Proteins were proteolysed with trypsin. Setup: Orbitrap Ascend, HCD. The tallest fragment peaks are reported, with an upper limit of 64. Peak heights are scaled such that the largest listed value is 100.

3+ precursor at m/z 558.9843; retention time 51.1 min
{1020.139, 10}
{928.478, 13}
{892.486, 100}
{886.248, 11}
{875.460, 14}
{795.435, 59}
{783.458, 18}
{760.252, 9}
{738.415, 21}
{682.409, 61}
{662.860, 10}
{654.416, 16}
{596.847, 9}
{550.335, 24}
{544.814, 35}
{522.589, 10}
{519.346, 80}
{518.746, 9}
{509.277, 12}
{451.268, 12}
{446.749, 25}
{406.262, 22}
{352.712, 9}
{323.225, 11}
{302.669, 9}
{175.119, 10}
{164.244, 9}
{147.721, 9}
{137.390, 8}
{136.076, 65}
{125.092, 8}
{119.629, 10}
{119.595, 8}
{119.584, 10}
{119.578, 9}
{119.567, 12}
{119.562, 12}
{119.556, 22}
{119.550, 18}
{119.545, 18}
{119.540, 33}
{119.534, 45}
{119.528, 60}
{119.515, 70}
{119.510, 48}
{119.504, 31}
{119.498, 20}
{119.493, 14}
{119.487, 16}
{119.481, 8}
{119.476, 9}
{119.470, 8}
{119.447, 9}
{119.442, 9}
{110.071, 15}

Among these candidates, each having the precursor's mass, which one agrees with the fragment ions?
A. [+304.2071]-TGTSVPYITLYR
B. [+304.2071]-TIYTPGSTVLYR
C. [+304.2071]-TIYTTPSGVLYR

B; [+304.2071]-TIYTPGSTVLYR.

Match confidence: 0.99
Fragment assignments:
- y1 +R, 175.119
- y3 +LY, 451.268
- y4 +V, 550.335
- y6 +ST, 738.415
- y7 +G, 795.435
- y8 +P, 892.486
- y8^2+, 446.749
- b1 +[+304.2071]-T, 406.262
- b2 +I, 519.346
- b3 +Y, 682.409
- b4 +T, 783.458
- y8-NH3, 875.460
- a3, 654.416
- Imm-Y, 136.076